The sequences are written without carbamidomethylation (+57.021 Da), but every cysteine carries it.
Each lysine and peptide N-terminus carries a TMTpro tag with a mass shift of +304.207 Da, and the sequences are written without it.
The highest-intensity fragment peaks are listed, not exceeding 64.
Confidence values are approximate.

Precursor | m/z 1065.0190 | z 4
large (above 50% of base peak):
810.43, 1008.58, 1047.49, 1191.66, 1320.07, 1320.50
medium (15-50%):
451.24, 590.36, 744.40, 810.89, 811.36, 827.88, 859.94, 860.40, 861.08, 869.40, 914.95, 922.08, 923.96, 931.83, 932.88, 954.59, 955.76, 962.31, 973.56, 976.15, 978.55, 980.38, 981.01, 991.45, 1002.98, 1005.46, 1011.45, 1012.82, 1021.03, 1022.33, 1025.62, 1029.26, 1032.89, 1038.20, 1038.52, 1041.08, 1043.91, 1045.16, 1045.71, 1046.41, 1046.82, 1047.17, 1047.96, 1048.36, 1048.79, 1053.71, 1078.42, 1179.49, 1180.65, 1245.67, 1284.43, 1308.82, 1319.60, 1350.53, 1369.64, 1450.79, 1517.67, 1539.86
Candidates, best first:
1. QDESNTVICQDSTVTSDLLQVPDDLPNVCEEK: 0.90
Modified residues: only the fixed ones
Molecular formula: C165[13C]14H292N42[15N]4O68S2
Calculated mass: 4256.0598 Da
Bond coverage: 8 of 31
Precursor neutral mass: 4256.047 Da
Stretches of unproven order: Q1-V7, C9-L19, P22-L25, P26-V28, C29-E31
Peaks accounted for:
y1 451.24
y7^2 590.36
y11^2 810.43
y12^2 859.94
y4 869.40
y13^2 923.96
b6-NH3 962.31
b7 1078.42
y7 1179.49
y7 M+1 1180.65
b8 1191.66
b21^2 1320.07
b25^2 1539.86

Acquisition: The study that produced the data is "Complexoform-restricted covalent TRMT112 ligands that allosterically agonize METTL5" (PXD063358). Species sampled: Homo sapiens. Experimental condition: strain: Ramos; material: cells; extract: streptavidin enrichment of probe-labelled proteins (protein-directed ABPP); method: TMT multiplex, MS3, Orbitrap; multiplexed conditions: DMSO or competitors FWG-1A, FWG-1B, FWG-2A, FWG-2B (50 µM, 3 h) followed by alkyne probes FWG-3A, FWG-3B, FWG-4A, FWG-4B (10 µM, 1 h); fraction: 05. Proteolytic enzyme: trypsin. Ion dissociation was performed by CID. Fragment tolerance: 0.5 m/z.